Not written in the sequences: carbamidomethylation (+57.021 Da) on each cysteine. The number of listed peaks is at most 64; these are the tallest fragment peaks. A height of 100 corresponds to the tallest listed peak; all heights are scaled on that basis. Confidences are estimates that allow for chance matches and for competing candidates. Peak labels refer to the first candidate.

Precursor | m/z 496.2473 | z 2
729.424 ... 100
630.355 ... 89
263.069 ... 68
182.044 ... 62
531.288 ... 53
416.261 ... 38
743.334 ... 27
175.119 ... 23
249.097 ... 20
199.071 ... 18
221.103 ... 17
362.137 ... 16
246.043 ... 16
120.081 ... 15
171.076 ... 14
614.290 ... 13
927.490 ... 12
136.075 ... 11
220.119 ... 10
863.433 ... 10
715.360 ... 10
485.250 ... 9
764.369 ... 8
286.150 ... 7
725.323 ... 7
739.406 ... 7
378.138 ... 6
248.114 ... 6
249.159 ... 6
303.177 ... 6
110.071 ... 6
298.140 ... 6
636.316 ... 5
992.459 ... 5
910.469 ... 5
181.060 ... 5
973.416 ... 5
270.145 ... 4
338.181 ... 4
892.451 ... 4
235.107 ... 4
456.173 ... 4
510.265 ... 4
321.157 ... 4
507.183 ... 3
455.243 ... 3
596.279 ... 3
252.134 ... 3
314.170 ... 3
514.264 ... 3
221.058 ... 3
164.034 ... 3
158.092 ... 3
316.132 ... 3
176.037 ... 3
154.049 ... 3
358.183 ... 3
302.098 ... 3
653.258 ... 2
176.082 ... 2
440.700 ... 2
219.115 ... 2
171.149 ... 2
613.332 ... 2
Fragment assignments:
y1 +R 175.119
y2 +Q 303.177
y3 +I 416.261
y4 +D 531.288
y5 +V 630.355
y6 +V 729.424
b2 +DM(ox) 263.069
b3 +V 362.137
y1-NH3 158.092
y2-NH3 286.150
y4-NH3 514.264
y5-NH3 613.332
b2-CH4SO 199.071
b3-CH4SO 298.140
int VVD 314.170
Best match: DM(ox)VVDIQR (99%)
Theoretical neutral mass: 990.4804 Da
Precursor error: -0.4 ppm
Bond coverage: 6 of 7
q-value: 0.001
Observed mass: 990.480 Da

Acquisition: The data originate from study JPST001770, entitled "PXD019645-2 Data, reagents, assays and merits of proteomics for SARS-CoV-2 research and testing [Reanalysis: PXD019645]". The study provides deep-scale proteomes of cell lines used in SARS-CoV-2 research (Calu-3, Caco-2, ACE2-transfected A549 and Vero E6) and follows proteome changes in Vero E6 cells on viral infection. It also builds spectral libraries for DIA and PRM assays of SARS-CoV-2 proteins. Cleaved with trypsin. The experiment used Orbitrap Fusion Lumos as its mass spectrometer.